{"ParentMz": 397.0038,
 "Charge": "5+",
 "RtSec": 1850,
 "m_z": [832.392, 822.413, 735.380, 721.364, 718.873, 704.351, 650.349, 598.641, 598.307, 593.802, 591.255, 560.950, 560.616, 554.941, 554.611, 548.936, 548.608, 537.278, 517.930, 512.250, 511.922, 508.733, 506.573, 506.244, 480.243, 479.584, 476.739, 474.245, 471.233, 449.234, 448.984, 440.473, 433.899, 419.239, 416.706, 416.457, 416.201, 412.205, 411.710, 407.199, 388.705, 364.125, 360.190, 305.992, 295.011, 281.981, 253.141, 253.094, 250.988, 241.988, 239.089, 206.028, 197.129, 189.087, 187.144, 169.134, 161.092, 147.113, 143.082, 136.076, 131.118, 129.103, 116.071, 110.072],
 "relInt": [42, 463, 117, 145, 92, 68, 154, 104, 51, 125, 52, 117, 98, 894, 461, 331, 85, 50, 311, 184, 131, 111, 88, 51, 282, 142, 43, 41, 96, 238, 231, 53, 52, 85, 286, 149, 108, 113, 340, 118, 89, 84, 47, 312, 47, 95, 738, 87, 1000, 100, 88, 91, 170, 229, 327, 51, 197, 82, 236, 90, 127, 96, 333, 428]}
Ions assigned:
mz,ion
147.113,y1 +K
735.380,y6
822.413,y7 +S
411.710,y7(2+)
480.243,y8(2+) +H
593.802,y10(2+) +NI
650.349,y11(2+) +L
433.899,y11(3+)
718.873,y12(2+) +H
479.584,y12(3+)
517.930,y13(3+) +D
560.616,y14(3+) +Q
598.307,y15(3+) +L
189.087,b2 +ST
129.103,y1-H2O
471.233,y8-H2O(2+)
161.092,a2
110.072,immonium H
136.076,immonium Y
560.950,y14(3+)+i
598.641,y15(3+)+i
Interpretation: STLQDHLNIHSGDRPYK
Posterior probability: 0.99
Close rivals: none
Modifications: none
Calculated monoisotopic mass: 1979.9813 Da
Mass error: +0.6 ppm
Explained intensity: 31%
Backbone bonds with an ion: 10 of 16
From protein: Zinc finger and BTB domain-containing protein 6 (ZBTB6, Q15916)
Residues: 367-383
Protein's organism: Homo sapiens

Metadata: Sample from Homo sapiens. The digesting enzyme was trypsin. The fragments were produced by HCD.